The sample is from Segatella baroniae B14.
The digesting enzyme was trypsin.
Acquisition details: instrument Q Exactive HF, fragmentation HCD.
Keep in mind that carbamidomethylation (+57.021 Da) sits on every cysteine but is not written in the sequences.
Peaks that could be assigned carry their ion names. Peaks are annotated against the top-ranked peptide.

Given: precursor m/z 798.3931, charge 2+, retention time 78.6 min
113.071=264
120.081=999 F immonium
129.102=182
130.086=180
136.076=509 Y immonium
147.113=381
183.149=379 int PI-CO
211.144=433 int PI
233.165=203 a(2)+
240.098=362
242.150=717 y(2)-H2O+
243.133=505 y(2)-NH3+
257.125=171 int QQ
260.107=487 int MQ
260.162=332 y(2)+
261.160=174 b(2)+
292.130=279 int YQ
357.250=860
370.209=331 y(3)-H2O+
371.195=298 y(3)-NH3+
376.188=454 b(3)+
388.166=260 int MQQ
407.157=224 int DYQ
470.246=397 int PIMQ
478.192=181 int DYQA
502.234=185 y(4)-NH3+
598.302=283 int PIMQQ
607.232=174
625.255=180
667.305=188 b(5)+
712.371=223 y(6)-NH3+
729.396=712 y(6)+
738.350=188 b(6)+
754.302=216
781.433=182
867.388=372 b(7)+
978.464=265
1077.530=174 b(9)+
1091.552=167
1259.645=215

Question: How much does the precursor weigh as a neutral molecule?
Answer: With 1.00728 as the proton mass, (m/z − 1.00728) × 2 = 1594.772 Da.

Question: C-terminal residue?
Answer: Leucine or isoleucine, written L/I.

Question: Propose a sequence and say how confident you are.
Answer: IFDYQAEPIMQQL (confidence 99%)

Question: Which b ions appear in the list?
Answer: b2, b3, b5, b6, b7 and b9.

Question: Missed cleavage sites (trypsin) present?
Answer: No missed cleavages.

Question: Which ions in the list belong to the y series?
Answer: y2 and y6.

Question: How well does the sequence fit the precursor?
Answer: The m/z calculates to 798.3923, so the error is +0.9 ppm.